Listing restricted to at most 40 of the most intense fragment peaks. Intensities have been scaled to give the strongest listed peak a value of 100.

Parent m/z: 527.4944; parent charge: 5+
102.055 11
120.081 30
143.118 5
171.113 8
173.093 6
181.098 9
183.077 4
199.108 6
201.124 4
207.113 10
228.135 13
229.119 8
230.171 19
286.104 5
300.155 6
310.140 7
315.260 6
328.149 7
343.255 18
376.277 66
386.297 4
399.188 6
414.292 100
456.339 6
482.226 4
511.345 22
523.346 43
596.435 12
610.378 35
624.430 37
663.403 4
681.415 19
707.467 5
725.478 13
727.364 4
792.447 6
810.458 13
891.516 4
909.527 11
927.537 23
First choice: [TMT6plex]-LAPITSDPTEATAVGAVEASFK[TMT6plex] - 99%
Formula: C112[13C]8H195N25[15N]2O38; Theoretical neutral mass: 2632.4365 Da; Error: -0.4 ppm; Share of listed intensity explained: 95%
Peak identities: 414.292 b2 | 376.277 y1 | 523.346 y2 | 624.430 b4 | 610.378 y3 | 120.081 Imm-F | 927.537 b7 | 511.345 b3 | 230.171 whole tag | 681.415 y4 | 343.255 b1 | 810.458 y5 | 725.478 b5 | 228.135 AVG internal | 596.435 a4 | 909.527 y6 | 102.055 Imm-E | 181.098 PT-H2O internal | 171.113 AV internal | 229.119 VE internal | 310.140 PTE-H2O internal | 328.149 PTE internal | 399.188 PTEA internal | 315.260 a1 | 173.093 AT internal | 199.108 PT internal | 792.447 y5-H2O | 300.155 AVE internal | 143.118 AV-CO internal | 707.467 b5-H2O | 386.297 a2 | 663.403 y4-H2O | 891.516 y6-H2O | 201.124 VE-CO internal

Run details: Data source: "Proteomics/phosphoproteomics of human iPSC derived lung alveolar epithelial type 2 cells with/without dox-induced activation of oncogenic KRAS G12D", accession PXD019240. The sample comes from Homo sapiens. Sample details: strain: iPSC line with NKX2-1 GFP and SFTPC tdTomato reporters; material: iPSC-derived alveolar epithelial type 2 cells; genotype: doxycycline-inducible KRAS G12D in AAVS1; extract: whole proteome; tmt mix: doxycycline vs vehicle. Digestion was done with trypsin. Acquisition was done on Q Exactive HF-X. The peak lists were processed by MaxQuant, which moves fragments of known charge to their 1+ m/z.